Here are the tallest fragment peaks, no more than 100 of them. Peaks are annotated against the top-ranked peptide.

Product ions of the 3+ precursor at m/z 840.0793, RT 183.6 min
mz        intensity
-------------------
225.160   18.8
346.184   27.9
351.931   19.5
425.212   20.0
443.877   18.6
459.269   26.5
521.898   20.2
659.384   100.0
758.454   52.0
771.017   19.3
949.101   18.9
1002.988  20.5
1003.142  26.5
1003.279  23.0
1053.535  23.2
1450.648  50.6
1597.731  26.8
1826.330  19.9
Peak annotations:
* 659.384 = y(6)
* 758.454 = y(7)
* 1450.648 = b(13)
* 346.184 = y(3)
* 1597.731 = b(14)
* 459.269 = y(4)
Suggested sequence: [Gln->pyro-Glu]-QVIVAEM[Oxidation]LDHDAEFYVSIIGNR
Conf.: probable, 90%
Mods: cyclisation to pyroglutamate on the N-terminus and oxidation on M7 | Formula: C112H172N28O36S | Error: -1.9 ppm | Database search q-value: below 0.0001 | Protein's organism: Chlorobaculum tepidum

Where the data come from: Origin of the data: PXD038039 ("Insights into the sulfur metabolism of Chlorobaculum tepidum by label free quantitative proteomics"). This sample is of Chlorobaculum tepidum TLS origin. Recorded for this sample: material: whole cell lysate; time: 40 hours post incubation. Proteolysis was carried out with trypsin. Spectra were acquired by HCD fragmentation.